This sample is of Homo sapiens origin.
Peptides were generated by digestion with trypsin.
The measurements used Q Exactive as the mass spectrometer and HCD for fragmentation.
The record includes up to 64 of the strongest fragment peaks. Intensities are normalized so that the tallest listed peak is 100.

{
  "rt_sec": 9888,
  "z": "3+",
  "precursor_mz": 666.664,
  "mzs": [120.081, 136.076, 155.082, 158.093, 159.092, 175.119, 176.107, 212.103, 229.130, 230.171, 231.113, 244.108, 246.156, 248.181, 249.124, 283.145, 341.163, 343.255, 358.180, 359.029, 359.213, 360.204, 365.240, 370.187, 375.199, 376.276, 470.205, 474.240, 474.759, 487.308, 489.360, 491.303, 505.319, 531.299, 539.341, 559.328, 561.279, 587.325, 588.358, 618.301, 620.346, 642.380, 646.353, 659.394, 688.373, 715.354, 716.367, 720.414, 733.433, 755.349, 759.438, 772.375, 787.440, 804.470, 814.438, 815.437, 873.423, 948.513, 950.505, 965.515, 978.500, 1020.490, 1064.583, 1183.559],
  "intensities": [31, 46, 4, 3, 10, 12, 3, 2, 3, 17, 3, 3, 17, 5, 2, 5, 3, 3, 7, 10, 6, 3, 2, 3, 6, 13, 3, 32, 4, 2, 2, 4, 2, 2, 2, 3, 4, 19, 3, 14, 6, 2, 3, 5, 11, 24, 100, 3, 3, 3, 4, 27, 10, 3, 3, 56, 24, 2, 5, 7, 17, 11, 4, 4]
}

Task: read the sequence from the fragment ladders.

The precursor ion (m/z 666.664, charge 3+) has a neutral mass of 1996.970 Da.

y fragments, read from the C-terminus, starting with one water and one proton (19.018):
y1 175.119: +156.101 = R
y2 246.156: +71.037 = A
y3 375.199: +129.043 = E
y4 561.279: +186.080 = W
y5 618.301: +57.022 = G
y6 715.354: +97.053 = P
y7 772.375: +57.021 = G
y8 873.423: +101.048 = T
y9 1020.490: +147.067 = F
y10 1183.559: +163.069 = Y
Last y ion to MH+: 814.42 = residues not identified by this step

b series read N-terminus first; origin at a proton (1.007):
b1 359.213: +358.206 = E with the terminal +229.16
b2 474.240: +115.027 = D
b3 587.325: +113.085 = L/I
b4 716.367: +129.042 = E
b5 815.437: +99.070 = V
b6 978.500: +163.063 = Y

The spectrum matches (+229.16)-EDIEVYFTGPGWEAR, whose calculated mass is 1996.973 Da. The mass differences alone cannot distinguish L from I.

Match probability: 0.99
Explained peaks: {"immonium F": 120.081, "immonium Y": 136.076, "internal-GP": 155.082, "y1-NH3+": 158.093, "immonium W": 159.092, "y1+": 175.119, "internal-GPG": 212.103, "y2-NH3+": 229.130, "intact tag": 230.171, "internal-FT-H2O": 231.113, "internal-GW": 244.108, "y2+": 246.156, "internal-FT": 249.124, "internal-PGW": 341.163, "y6++": 358.180, "b1+": 359.213, "y3+": 375.199, "internal-PGWE": 470.205, "b2+": 474.240, "a3+": 559.328, "y4+": 561.279, "b3+": 587.325, "y5+": 618.301, "a4+": 688.373, "y6+": 715.354, "b4+": 716.367, "y7-NH3+": 755.349, "y7+": 772.375, "a5+": 787.440, "b5+": 815.437, "y8+": 873.423, "a6+": 950.505, "b6+": 978.500, "y9+": 1020.490, "y10+": 1183.559}